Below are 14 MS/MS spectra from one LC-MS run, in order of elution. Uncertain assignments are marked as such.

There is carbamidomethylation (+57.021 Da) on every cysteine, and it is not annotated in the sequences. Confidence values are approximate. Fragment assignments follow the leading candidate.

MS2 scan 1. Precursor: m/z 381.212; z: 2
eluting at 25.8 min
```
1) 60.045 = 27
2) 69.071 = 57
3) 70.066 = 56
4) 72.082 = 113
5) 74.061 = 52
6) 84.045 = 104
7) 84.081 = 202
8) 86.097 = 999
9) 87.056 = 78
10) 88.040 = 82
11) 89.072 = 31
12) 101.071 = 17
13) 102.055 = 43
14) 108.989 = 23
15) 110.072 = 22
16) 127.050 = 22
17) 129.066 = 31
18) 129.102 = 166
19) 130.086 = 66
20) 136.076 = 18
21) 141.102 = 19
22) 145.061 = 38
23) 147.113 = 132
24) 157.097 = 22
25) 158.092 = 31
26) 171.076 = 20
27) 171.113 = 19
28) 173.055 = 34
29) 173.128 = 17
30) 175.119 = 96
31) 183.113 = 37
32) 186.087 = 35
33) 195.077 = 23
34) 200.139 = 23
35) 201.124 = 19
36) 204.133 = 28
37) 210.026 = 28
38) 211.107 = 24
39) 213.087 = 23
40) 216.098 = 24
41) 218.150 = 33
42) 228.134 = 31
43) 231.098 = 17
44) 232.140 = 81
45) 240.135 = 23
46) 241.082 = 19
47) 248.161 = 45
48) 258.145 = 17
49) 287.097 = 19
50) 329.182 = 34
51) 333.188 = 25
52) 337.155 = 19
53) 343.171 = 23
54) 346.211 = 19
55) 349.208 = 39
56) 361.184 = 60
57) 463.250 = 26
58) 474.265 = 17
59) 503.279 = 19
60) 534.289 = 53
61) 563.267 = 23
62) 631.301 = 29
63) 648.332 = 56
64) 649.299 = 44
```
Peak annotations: y1 +K (147.113), y2 +T (248.161), y3 +T (349.208), y4 +N (463.250), y5 +A (534.289), y6 +N (648.332), b2 +IN (228.134), y1-18 (129.102), y1-17 (130.086), y6-17 (631.301), b2-17 (211.107), a2 (200.139), internal NA-28 (158.092), internal NA (186.087), internal NT (216.098), Imm-T (74.061), Imm-K-17 (84.081), Imm-L/I (86.097), Imm-N (87.056)
Proposed sequence: INANTTK
Match probability: 99%
Other candidates: nothing close
Theoretical neutral mass: 760.4079 Da | Order not fixed by the main ion series: none

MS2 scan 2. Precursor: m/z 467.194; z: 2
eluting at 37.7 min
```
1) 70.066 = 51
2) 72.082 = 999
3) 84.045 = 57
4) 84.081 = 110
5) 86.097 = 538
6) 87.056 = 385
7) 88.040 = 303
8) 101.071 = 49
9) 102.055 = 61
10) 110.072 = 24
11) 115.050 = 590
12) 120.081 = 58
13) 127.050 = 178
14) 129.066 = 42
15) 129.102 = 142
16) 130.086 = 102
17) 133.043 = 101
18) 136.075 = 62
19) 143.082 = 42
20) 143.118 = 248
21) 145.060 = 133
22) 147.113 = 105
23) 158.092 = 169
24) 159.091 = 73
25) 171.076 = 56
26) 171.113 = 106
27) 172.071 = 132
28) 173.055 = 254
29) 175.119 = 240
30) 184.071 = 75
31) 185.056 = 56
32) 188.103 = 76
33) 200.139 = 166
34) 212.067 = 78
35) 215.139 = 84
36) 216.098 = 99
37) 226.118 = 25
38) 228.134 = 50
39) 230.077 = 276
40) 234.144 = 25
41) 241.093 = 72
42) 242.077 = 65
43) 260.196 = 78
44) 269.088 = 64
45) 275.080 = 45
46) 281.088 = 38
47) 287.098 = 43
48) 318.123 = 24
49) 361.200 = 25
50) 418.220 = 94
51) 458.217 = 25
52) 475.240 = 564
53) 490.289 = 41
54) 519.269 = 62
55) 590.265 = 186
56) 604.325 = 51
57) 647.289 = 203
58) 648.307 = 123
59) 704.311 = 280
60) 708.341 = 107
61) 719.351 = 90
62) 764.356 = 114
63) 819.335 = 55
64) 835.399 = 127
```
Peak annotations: y1 +R (175.119), y2 +W (361.200), y3 +G (418.220), y4 +G (475.240), y5 +D (590.265), y6 +G (647.289), y7 +G (704.311), y8 +D (819.335), b2 +GG (115.050), b3 +D (230.077), b4 +G (287.098), y1-17 (158.092), y4-17 (458.217), b3-18 (212.067), b4-18 (269.088), a2 (87.056), Imm-D (88.040), Imm-W (159.091)
Proposed sequence: GGDGGDGGWR
Match probability: 99%
Other candidates: nothing close
Theoretical neutral mass: 932.3737 Da | Order not fixed by the main ion series: none

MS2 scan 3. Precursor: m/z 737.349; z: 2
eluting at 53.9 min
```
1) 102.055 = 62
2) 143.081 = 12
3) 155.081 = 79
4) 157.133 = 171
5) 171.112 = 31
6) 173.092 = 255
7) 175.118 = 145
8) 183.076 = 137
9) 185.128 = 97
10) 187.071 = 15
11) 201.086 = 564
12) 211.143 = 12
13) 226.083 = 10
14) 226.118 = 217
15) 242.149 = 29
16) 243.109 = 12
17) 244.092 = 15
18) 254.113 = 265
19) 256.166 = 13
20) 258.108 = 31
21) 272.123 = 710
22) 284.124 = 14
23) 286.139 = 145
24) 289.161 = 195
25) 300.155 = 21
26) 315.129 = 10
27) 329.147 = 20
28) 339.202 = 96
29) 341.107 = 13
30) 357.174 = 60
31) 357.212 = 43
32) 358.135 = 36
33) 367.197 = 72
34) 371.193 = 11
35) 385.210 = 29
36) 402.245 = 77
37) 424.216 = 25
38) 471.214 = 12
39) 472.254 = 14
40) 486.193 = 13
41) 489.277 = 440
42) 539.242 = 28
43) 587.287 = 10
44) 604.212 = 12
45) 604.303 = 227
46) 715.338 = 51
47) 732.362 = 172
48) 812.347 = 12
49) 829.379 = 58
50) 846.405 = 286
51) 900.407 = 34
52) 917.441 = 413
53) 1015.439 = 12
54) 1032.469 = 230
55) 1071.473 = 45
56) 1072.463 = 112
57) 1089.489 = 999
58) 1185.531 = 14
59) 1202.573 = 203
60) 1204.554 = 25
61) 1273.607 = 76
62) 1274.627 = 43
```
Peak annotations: y1 +R (175.118), y2 +N (289.161), y3 +I (402.245), y4 +S (489.277), y5 +D (604.303), y6 +Q (732.362), y7 +N (846.405), y8 +A (917.441), y9 +D (1032.469), y10 +G (1089.489), y11 +L (1202.573), y12 +A (1273.607), b2 +EA (201.086), b3 +A (272.123), b4 +L (385.210), b12 (1185.531), y4-17 (472.254), y6-17 (715.338), y7-17 (829.379), y8-17 (900.407), y9-17 (1015.439), y10-18 (1071.473), b2-18 (183.076), b3-18 (254.113), b4-18 (367.197), b5-18 (424.216), b6-18 (539.242), a1 (102.055), a2 (173.092), a4 (357.212), internal AA (143.081), internal AL-28 (157.133), internal LG (171.112), internal AL (185.128), internal DA (187.071), internal ALG (242.149), internal NQ (243.109), internal QD (244.092), internal AAL (256.166), internal LGD (286.139), internal ALGD (357.174), internal NQD (358.135)
Proposed sequence: EAALGDANQDSINR
Match probability: 99%
Other candidates: nothing close
Theoretical neutral mass: 1472.6855 Da | Order not fixed by the main ion series: E1-A2

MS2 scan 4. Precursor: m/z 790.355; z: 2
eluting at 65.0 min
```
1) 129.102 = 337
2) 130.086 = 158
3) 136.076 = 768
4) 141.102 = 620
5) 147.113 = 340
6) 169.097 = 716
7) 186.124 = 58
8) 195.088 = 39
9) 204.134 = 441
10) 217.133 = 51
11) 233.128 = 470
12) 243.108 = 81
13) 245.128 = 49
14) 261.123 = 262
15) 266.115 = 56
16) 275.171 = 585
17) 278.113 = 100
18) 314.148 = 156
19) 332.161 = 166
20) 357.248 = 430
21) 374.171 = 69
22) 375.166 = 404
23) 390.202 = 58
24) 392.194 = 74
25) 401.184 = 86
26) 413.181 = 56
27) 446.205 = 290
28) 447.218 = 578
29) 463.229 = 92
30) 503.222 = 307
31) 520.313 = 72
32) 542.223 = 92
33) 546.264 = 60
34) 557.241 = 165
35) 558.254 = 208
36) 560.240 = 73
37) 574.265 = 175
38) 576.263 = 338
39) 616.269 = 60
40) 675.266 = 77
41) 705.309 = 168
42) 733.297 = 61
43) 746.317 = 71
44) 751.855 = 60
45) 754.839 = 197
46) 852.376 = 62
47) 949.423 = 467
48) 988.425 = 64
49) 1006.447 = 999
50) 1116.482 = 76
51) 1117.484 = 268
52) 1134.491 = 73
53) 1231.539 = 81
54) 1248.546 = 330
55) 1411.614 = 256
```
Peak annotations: y1 +K (147.113), y2 +G (204.134), y3 +A (275.171), y4 +D (390.202), y5 +G (447.218), y6 +E (576.263), y7 +E (705.309), y8 +F (852.376), y9 +P (949.423), y10 +G (1006.447), y11 +Q (1134.491), y12 +N (1248.546), y13 +Y (1411.614), y14(2+) +P (754.839), b2 +AP (169.097), b3 +Y (332.161), b4 +N (446.205), b5 +Q (574.265), y1-18 (129.102), y1-17 (130.086), y2-18 (186.124), y6-18 (558.254), y10-18 (988.425), y11-17 (1117.484), y12-17 (1231.539), y12-17(2+) (616.269), y14-17(2+) (746.317), b3-18 (314.148), b5-17 (557.241), b10-17 (1116.482), a2 (141.102), a5 (546.264), internal PF-28 (217.133), internal PY-28 (233.128), internal NQ (243.108), internal PF (245.128), internal PY (261.123), internal YN (278.113), internal PFE (374.171), internal PYN (375.166), internal PYNQ (503.222), internal PFEEGD (675.266), Imm-Y (136.076)
Proposed sequence: APYNQGPFEEGDAGK
Match probability: 99%
Other candidates: nothing close
Theoretical neutral mass: 1578.6951 Da | Order not fixed by the main ion series: none

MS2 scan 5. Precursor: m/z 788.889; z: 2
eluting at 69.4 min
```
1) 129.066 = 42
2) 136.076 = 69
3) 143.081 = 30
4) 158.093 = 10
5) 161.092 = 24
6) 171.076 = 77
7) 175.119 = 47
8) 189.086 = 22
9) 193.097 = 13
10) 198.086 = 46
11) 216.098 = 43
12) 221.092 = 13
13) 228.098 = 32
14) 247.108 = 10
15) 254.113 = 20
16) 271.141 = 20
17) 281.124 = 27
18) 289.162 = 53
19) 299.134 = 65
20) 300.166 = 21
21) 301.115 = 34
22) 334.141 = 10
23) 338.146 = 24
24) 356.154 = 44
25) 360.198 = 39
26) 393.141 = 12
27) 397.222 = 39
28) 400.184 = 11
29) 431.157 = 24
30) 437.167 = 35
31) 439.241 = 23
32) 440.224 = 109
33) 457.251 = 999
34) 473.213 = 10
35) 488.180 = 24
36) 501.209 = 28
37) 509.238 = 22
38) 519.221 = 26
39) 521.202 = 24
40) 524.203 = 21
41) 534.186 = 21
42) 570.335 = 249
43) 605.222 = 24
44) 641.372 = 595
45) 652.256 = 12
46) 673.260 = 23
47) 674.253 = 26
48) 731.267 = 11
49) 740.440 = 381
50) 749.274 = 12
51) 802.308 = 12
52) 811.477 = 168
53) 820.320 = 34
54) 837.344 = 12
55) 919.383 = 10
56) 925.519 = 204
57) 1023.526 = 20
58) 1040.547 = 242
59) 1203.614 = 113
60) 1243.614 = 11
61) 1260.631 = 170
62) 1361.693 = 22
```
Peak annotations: y1 +R (175.119), y3 +GG (289.162), y4 +A (360.198), y5 +P (457.251), y6 +L (570.335), y7 +A (641.372), y8 +V (740.440), y9 +A (811.477), y10 +N (925.519), y11 +D (1040.547), y12 +Y (1203.614), y13 +G (1260.631), b2 +GA (129.066), b3 +S (216.098), b7 (652.256), b9 +NA (837.344), y1-17 (158.093), y5-17 (440.224), y11-17 (1023.526), y13-17 (1243.614), b3-18 (198.086), b4-18 (299.134), b5-18 (356.154), b6-18 (519.221), b8-17 (749.274), b10-17 (919.383), internal ST-28 (161.092), internal ST-18 (171.076), internal ST (189.086), internal GY-28 (193.097), internal GY (221.092), internal DNA (301.115), internal YDN (393.141), internal DNAV (400.184), internal TGYD (437.167), Imm-Y (136.076)
Proposed sequence: GASTGYDNAVALPAGGR
Match probability: 99%
Other candidates: nothing close
Theoretical neutral mass: 1575.7641 Da | Order not fixed by the main ion series: G1-A2

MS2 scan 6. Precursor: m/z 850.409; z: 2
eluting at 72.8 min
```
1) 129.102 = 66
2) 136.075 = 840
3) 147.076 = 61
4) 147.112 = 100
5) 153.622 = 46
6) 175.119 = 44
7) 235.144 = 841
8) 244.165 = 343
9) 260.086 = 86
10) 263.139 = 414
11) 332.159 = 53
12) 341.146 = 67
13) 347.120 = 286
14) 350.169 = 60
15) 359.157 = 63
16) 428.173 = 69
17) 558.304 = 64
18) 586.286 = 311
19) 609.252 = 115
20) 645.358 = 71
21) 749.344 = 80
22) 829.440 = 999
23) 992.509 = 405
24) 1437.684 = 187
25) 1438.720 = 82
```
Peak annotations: y1 +K (147.112), y2 +P (244.165), y6 (645.358), y8 +PS (829.440), y9 +Y (992.509), y14 (1437.684), b2 +VY (263.139), b3 +S (350.169), b6 +SGD (609.252), y1-18 (129.102), b3-18 (332.159), a2 (235.144), internal SGD (260.086), internal SSGD (347.120), internal SGDV (359.157), internal PSSSNL (586.286), Imm-Y (136.075)
Proposed sequence: VYSSGDVYPSSSNLPK
Match probability: 99%
Other candidates: nothing close
Theoretical neutral mass: 1698.8101 Da | Order not fixed by the main ion series: V1-Y2, S4-D6, P9-S10, S11-L14

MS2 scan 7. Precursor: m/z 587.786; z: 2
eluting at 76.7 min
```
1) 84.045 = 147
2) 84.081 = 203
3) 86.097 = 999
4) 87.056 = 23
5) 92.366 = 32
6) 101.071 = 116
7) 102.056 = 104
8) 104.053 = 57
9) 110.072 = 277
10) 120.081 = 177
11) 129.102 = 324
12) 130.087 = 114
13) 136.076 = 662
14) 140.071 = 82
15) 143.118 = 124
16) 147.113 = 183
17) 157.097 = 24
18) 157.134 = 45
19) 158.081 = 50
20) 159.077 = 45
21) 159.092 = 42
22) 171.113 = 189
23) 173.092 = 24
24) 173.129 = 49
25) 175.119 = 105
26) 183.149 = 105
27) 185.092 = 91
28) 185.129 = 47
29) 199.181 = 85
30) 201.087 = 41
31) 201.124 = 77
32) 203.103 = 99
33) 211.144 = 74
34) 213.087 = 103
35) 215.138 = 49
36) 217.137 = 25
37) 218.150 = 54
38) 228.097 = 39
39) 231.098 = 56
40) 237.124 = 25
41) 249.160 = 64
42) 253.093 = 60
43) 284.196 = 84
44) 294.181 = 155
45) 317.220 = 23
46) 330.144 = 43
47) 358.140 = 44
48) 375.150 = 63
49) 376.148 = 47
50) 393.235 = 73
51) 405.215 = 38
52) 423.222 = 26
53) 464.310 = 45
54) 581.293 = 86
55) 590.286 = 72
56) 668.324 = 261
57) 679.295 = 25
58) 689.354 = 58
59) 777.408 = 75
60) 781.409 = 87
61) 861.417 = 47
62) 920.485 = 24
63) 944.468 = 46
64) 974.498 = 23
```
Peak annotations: y1 +K (147.113), y2 +F (294.181), y3 +E (423.222), y5 +SA (581.293), y6 +S (668.324), y7 +L (781.409), y8 +Y (944.468), b2 +ET (231.098), y1-18 (129.102), y1-17 (130.087), y3-18 (405.215), b2-18 (213.087), b3-18 (376.148), a1 (102.056), a2 (203.103), internal SA (159.077), internal AE-28 (173.092), internal LS-28 (173.129), internal AE (201.087), internal LS (201.124), internal SSAE (375.150), Imm-E-18 (84.045), Imm-K-17 (84.081), Imm-L/I (86.097), Imm-F (120.081), Imm-Y (136.076)
Proposed sequence: ETYLSSAEFK
Match probability: 99%
Other candidates: nothing close
Theoretical neutral mass: 1173.5554 Da | Order not fixed by the main ion series: E1-T2, S6-A7

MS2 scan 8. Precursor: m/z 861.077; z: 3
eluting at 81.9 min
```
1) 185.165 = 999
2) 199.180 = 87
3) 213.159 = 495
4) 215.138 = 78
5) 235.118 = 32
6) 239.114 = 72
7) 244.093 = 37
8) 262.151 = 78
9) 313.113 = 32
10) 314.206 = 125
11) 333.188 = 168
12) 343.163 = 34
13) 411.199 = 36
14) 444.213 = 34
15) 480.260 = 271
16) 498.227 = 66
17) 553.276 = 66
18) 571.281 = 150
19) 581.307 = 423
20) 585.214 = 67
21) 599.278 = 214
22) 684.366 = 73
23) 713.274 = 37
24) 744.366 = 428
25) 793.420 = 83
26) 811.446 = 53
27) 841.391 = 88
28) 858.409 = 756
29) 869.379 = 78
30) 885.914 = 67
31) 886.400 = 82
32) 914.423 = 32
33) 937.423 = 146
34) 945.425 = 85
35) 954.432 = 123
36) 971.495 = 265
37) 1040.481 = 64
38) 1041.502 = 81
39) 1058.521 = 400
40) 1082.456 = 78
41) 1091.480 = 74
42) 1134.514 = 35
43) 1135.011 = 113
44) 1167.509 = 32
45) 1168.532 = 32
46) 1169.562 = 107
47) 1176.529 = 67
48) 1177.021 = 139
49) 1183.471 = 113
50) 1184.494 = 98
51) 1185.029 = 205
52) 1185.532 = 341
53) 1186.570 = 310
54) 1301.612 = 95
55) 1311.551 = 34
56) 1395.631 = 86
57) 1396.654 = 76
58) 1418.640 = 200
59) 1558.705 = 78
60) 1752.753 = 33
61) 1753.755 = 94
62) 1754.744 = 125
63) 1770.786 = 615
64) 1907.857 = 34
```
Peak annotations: y2 +SR (262.151), y3 +A (333.188), y4 +F (480.260), y5 +T (581.307), y6 +Y (744.366), y7 +N (858.409), y8 +L (971.495), y9 +S (1058.521), y10 +Q (1186.570), y11 +D (1301.612), y13 +EQ (1558.705), y15 +PD (1770.786), y15(2+) (885.914), y16 +H (1907.857), y16(2+) (954.432), y18(2+) +AT (1040.481), y20(2+) +ST (1134.514), y21(2+) +T (1185.029), b2 +VL (213.159), b3 +T (314.206), b8 (811.446), b13 (1395.631), y7-17 (841.391), y9-17 (1041.502), y10-17 (1169.562), y15-18 (1752.753), y15-17 (1753.755), y16-18(2+) (945.425), y21-17(2+) (1176.529), b8-18 (793.420), a2 (185.165), internal LT (215.138), internal HP (235.118), internal TH (239.114), internal QD (244.093), internal TATH (411.199), internal PDEQD (585.214), internal PDEQDQ (713.274), y21-17(2+) M+1 (1177.021), y21(2+) M+1 (1185.532), y15-17 M+1 (1754.744)
Proposed sequence: VLTSTATHPDEQDQSLNYTFASR
Match probability: 99%
Other candidates: nothing close
Theoretical neutral mass: 2580.2092 Da | Order not fixed by the main ion series: V1-L2, S4-T5, A6-T7, P9-D10, E11-Q12, S22-R23

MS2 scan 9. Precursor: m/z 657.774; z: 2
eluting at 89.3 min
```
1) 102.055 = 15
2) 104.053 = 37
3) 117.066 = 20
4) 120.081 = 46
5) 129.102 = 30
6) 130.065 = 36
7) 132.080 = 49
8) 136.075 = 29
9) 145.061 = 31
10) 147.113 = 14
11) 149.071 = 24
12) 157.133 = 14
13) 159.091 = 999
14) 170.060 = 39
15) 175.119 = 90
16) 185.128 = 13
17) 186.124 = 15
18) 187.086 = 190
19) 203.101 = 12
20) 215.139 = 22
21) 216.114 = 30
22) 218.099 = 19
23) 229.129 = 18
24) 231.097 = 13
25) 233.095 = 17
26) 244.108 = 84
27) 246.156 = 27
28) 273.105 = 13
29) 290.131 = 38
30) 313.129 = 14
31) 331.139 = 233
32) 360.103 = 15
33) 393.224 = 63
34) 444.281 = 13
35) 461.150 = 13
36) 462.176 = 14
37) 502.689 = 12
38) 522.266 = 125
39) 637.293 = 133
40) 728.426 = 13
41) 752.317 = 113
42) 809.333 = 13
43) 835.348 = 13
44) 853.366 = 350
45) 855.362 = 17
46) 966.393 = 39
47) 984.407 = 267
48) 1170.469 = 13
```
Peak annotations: y1 +R (175.119), y2 +A (246.156), y3 +F (393.224), y4 +E (522.266), y5 +D (637.293), y6 +D (752.317), y7 +T (853.366), y8 +M (984.407), b2 +SG (145.061), b3 +W (331.139), b4 +M (462.176), y2-17 (229.129), y8-18 (966.393), b3-18 (313.129), a2 (117.066), internal GW-28 (216.114), internal MT (233.095), internal GW (244.108), internal DDE (360.103), internal TDDE (461.150), Imm-E (102.055), Imm-M (104.053), Imm-F (120.081), Imm-W (159.091)
Proposed sequence: SGWMTDDEFAR
Match probability: 99%
Other candidates: nothing close
Theoretical neutral mass: 1313.5347 Da | Order not fixed by the main ion series: S1-G2

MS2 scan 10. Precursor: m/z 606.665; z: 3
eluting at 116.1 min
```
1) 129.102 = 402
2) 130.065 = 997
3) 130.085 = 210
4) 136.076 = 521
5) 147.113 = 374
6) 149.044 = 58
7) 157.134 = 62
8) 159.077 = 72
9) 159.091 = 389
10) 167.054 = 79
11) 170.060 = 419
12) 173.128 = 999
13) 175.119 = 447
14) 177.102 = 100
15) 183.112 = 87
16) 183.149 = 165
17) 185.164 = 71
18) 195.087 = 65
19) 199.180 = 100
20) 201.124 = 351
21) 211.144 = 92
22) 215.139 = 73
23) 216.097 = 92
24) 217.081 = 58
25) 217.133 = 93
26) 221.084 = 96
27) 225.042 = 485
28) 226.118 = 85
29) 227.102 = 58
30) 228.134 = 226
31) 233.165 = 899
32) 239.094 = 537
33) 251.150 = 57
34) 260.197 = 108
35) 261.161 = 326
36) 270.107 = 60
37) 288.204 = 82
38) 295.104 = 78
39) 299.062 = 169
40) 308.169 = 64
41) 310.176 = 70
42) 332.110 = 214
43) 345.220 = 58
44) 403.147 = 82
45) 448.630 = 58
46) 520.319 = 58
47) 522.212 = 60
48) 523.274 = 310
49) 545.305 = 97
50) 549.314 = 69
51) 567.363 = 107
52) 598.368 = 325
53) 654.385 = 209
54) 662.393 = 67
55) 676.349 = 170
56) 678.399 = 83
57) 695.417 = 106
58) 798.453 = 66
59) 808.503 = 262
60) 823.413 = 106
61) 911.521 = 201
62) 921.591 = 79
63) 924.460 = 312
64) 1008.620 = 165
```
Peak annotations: y1 +K (147.113), y2 +L (260.197), y5 +GHL (567.363), y6 +Q (695.417), y7 +L (808.503), y8 +L (921.591), y9 +S (1008.620), b2 +LF (261.161), y1-18 (129.102), y1-17 (130.085), y6-17 (678.399), a2 (233.165), internal GHL (308.169), internal SED (332.110), internal ASED (403.147)
Proposed sequence: LFASEDFSLLQGHLLK
Match probability: 99%
Other candidates: nothing close
Theoretical neutral mass: 1816.9723 Da | Order not fixed by the main ion series: L1-F2, A3-F7, G12-L14

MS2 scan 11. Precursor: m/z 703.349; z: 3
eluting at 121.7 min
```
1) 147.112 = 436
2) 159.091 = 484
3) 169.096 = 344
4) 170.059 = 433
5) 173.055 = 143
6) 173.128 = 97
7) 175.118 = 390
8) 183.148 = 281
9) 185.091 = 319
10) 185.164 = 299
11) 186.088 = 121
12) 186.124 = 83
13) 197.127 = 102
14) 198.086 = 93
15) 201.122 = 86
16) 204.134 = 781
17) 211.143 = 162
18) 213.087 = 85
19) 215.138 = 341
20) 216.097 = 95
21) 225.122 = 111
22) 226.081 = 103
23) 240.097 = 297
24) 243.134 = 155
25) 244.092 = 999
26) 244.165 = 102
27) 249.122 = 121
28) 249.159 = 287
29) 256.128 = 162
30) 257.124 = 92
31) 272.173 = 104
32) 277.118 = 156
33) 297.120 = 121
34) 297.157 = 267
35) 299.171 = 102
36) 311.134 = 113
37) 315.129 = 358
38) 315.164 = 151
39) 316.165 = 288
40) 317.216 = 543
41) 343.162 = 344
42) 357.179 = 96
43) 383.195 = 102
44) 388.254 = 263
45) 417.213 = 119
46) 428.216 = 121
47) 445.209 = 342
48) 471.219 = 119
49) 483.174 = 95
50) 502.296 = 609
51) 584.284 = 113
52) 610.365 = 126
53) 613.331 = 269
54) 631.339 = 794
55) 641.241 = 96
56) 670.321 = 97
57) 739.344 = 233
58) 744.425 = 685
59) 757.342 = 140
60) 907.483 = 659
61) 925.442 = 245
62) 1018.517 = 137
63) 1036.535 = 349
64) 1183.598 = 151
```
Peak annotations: y1 +K (147.112), y2 +G (204.134), y3 +L (317.216), y4 +A (388.254), y5 +N (502.296), y6 +E (631.339), y7 +L (744.425), y8 +Y (907.483), y9 +E (1036.535), y10 +F (1183.598), b2 +GD (173.055), b3 +A (244.092), b4 +V (343.162), b5 +Q (471.219), b7 +QA (670.321), b8 +S (757.342), b10 +PA (925.442), y2-18 (186.124), y6-18 (613.331), y9-18 (1018.517), b3-18 (226.081), b8-18 (739.344), a3 (216.097), a4 (315.164), internal PA (169.096), internal SP (185.091), internal NA (186.088), internal LE-28 (215.138), internal LE-18 (225.122), internal LE (243.134), internal FE-28 (249.122), internal ASP (256.128), internal QQ (257.124), internal FE (277.118), internal ENA-18 (297.120), internal AVQ (299.171), internal ENA (315.129), internal PAF (316.165), internal LENA (428.216), internal PAFE (445.209)
Proposed sequence: GDAVQQASPAFEYLENALGK
Match probability: 99%
Other candidates: nothing close
Theoretical neutral mass: 2107.0222 Da | Order not fixed by the main ion series: G1-D2, Q6-A7, P9-A10

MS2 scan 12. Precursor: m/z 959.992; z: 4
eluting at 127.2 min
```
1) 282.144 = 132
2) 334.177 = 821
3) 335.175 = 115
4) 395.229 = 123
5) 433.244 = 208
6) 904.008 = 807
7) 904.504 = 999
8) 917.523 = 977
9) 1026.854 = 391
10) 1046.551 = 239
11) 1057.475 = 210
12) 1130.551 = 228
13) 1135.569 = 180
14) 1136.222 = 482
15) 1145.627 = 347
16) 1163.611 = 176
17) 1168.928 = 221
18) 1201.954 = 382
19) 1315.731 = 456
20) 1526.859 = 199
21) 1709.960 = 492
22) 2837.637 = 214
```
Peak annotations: y8 (917.523), y9 +E (1046.551), y10 +V (1145.627), y12 +AV (1315.731), y29(3+) (1135.569), b3 +AYV (334.177), b4 +V (433.244)
Proposed sequence: AYVVVNDACYHQIISHWLNTHAVVEPFVIATNR
Match probability: 60%
Other candidates: nothing close

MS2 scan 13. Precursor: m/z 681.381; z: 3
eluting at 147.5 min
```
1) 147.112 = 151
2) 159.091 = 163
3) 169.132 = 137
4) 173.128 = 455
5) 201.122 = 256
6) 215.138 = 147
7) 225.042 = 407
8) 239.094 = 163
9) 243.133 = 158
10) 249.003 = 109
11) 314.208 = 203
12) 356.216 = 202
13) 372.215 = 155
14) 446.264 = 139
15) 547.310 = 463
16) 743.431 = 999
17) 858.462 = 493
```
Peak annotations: y1 +K (147.112), y4 +GLE (446.264), y5 +T (547.310), y7 +PV (743.431), y7(2+) (372.215), y8 +D (858.462), b2 +SL (201.122), b3 +L (314.208), a2 (173.128), internal LE-28 (215.138), internal LE (243.133), internal LLE (356.216)
Proposed sequence: SLLLELVSSELDPVTGLEK
Match probability: 90%
Other candidates: nothing close
Theoretical neutral mass: 2041.1195 Da | Order not fixed by the main ion series: S1-L2, L4-L11, P13-V14, G16-E18

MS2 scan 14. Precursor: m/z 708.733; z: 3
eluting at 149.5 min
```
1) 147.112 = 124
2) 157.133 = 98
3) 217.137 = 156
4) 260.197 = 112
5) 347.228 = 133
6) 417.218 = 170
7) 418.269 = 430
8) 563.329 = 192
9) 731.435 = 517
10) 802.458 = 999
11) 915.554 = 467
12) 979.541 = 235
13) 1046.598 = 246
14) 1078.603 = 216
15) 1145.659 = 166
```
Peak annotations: y1 +K (147.112), y2 +L (260.197), y3 +S (347.228), y4 +A (418.269), y7 +EAI (731.435), y8 +A (802.458), y9 +I (915.554), y10 +M (1046.598), y11 +V (1145.659), b5 (563.329), b9 (979.541), b10 +V (1078.603)
Proposed sequence: KPLSHPTFAVMIAEAIASLK
Match probability: 99%
Other candidates: nothing close
Theoretical neutral mass: 2123.1813 Da | Order not fixed by the main ion series: K1-H5, P6-A9, E14-I16

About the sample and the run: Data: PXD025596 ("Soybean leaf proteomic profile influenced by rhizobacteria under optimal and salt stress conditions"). Sample origin: Glycine max. The sample: material: leaf; setting: growth chamber, vermiculite; time: 28 days after planting. Proteolytic enzyme: trypsin. Mass spectrometer used: Q Exactive HF.